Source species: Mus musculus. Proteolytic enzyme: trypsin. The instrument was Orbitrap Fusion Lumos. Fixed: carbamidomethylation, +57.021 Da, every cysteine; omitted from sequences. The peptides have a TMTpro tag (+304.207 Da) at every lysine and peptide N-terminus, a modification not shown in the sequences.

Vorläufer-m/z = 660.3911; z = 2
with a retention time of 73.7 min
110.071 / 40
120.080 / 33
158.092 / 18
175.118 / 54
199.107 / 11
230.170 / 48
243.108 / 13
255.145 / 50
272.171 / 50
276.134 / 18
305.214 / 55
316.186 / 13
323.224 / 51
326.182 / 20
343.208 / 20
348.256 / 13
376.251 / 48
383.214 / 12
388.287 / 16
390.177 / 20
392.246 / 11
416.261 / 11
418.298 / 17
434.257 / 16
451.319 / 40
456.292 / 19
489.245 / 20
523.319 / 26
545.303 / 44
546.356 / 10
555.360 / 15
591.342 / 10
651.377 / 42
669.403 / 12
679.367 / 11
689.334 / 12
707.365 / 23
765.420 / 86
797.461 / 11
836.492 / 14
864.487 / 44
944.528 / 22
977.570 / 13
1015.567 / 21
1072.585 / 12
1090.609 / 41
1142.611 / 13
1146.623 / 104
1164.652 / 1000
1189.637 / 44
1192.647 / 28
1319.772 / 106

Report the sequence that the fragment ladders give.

Precursor: m/z 660.3911; charge: 2+; neutral mass: 1318.768 Da.

y series read C-terminus first; origin at water plus a proton (19.018):
y1 175.118: +156.100 = R
y2 272.171: +97.053 = P
y3 343.208: +71.037 = A
y4 456.292: +113.084 = L/I
y5 555.360: +99.068 = V
y6 669.403: +114.043 = N
y7 797.461: +128.058 = Q
y8 944.528: +147.067 = F
The last y ion falls 375.25 short of MH+, which corresponds to A with the terminal +304.21

b ladder as read from the N-terminus, with a proton (1.007) as the base:
b1 376.251: +375.244 = A with the terminal +304.21
b2 523.319: +147.068 = F
b3 651.377: +128.058 = Q
b4 765.420: +114.043 = N
b5 864.487: +99.067 = V
b6 977.570: +113.083 = L/I
From the last b ion to the whole peptide (MH+ - H2O): 324.19 = unidentified residues

Peptide match AFQNVIAPR; calc. mass 1318.768 Da. These steps cannot tell L from I.

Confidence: 0.99
Peak identities:
| m/z | ion |
|---|---|
| 175.12 | y_1 |
| 272.17 | y_2 |
| 343.21 | y_3 |
| 456.29 | y_4 |
| 555.36 | y_5 |
| 669.40 | y_6 |
| 797.46 | y_7 |
| 944.53 | y_8 |
| 376.25 | b_1 |
| 523.32 | b_2 |
| 651.38 | b_3 |
| 765.42 | b_4 |
| 864.49 | b_5 |
| 977.57 | b_6 |
| 158.09 | y_1-NH3 |
| 255.15 | y_2-NH3 |
| 326.18 | y_3-NH3 |
| 348.26 | a_1 |
| 836.49 | a_5 |
| 1319.77 | parent |
| 390.18 | int. FQN |
| 489.25 | int. FQNV |
| 120.08 | imm(F) |
| 305.21 | whole tag |